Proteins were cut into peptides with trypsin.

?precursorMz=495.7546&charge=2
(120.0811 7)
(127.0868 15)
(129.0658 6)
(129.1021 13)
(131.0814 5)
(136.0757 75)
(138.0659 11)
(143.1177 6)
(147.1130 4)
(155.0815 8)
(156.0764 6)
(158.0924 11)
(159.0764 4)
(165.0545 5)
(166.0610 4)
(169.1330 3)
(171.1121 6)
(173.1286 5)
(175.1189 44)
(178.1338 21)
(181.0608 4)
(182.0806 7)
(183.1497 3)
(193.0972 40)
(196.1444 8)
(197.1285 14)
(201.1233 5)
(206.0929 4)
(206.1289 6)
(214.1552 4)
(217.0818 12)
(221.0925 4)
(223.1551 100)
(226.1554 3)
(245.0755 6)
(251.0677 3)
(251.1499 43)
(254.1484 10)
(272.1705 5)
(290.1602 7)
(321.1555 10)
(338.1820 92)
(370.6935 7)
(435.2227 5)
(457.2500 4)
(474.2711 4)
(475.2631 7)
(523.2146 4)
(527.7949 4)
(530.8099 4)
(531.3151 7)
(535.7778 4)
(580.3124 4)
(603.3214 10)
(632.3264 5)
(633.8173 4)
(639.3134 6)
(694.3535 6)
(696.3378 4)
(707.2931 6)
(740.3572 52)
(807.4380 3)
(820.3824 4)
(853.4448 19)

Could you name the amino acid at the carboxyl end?
Arginine, symbol R.

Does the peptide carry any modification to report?
No, none.

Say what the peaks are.
175.1189 y1
338.1820 y2
639.3134 y5
740.3572 y6
853.4448 y7
251.1499 b2
158.0924 y1-NH3
321.1555 y2-NH3
523.2146 y4-NH3
223.1551 a2
173.1286 int(TV-CO)
201.1233 int(TV)
136.0757 imm Y

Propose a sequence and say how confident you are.
HITVSDYR
Est. probability: 99%
Other possibilities: -

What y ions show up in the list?
y1, y2, y5, y6 and y7.

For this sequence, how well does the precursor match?
+1.6 ppm, based on a calculated m/z of 495.7538.